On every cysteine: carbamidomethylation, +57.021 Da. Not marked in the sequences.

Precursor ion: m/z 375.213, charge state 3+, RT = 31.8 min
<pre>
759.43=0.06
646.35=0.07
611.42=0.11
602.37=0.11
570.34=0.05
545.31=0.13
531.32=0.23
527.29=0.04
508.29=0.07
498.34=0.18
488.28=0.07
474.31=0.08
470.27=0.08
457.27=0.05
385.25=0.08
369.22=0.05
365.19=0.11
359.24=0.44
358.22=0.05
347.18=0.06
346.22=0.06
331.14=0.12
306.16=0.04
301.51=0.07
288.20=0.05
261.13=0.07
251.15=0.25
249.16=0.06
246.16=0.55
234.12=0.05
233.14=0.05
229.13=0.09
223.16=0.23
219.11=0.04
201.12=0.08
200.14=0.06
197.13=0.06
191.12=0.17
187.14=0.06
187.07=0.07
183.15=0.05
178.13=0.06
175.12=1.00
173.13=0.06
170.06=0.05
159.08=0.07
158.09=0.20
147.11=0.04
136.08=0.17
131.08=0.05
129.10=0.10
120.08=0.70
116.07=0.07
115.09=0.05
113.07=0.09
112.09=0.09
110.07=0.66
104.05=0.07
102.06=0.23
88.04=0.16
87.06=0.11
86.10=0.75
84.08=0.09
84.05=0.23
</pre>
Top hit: NLHLTGEIAR
Confidence: weak
Runners-up: NLHLTGELAR - weak
Neutral mass: 1122.617 Da
Identified fragments for the first candidate:
y(1) 175.12
immonium L/I 86.10
immonium H 110.07
y(2) 246.16
y(3) 359.24
int(LH) 251.15
immonium E-18 84.05
int(LH-28) 223.16
immonium E 102.06
y(1)-17 158.09
y(5) 545.31
b(3) 365.19
a(1) 87.06
y(2)-17 229.13
immonium R-17 112.09
y(4)-18 470.27
int(TG) 159.08
y(6) 646.35
y(4) 488.28
int(GE) 187.07
a(2) 200.14
y(7) 759.43
b(3)-18 347.18
int(TG-28) 131.08
y(5)-18 527.29

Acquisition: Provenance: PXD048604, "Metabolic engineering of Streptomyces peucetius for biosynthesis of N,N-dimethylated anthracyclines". Source species: Streptomyces peucetius subsp. caesius. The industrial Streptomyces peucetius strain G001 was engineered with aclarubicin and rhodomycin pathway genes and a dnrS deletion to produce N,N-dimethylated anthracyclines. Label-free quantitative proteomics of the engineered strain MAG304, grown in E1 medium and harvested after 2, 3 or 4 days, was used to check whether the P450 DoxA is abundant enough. Enzyme used for proteolysis: trypsin. Fragment spectra were generated by HCD and measured on Q Exactive HF.